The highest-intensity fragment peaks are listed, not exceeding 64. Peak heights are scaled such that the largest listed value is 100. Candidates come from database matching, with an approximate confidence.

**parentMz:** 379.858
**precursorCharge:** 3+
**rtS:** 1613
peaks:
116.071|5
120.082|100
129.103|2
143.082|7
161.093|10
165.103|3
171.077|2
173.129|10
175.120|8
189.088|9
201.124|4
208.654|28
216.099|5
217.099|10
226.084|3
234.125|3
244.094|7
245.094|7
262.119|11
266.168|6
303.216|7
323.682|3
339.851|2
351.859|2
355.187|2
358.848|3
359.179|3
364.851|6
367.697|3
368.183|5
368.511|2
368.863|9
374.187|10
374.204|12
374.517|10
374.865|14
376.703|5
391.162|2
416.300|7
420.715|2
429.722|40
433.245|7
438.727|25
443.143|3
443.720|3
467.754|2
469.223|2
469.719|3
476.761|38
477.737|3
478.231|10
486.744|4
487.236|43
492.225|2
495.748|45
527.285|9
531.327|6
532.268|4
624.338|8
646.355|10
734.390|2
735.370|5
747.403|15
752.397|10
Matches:
  FNETDDLKR (99%)
Modified residues: none
Elemental formula: C48H76N14O18
Bonds covered: 8 of 8
Protein: Plastin-3 (PLS3, P13797)
Position in protein: 328-336
Precursor neutral mass: 1136.552 Da
Residues whose order the peaks leave open: none
Peak labels:
ion	m/z
y1+	175.120
y2+	303.216
y3+	416.300
y3++	208.654
y4+	531.327
y4++	266.168
y5+	646.355
y5++	323.682
y6+	747.403
y6++	374.204
y7++	438.727
y8++	495.748
b2+	262.119
b3+	391.162
y7-H2O++	429.722
y8-H2O++	486.744
y8-NH3++	487.236
b2-NH3+	245.094
a2+	234.125
int(NE-CO)	216.099
int(NE-H2O)	226.084
int(NE)	244.094
immonium F	120.082

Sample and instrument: Material from Homo sapiens was analysed. Fragmentation method: HCD.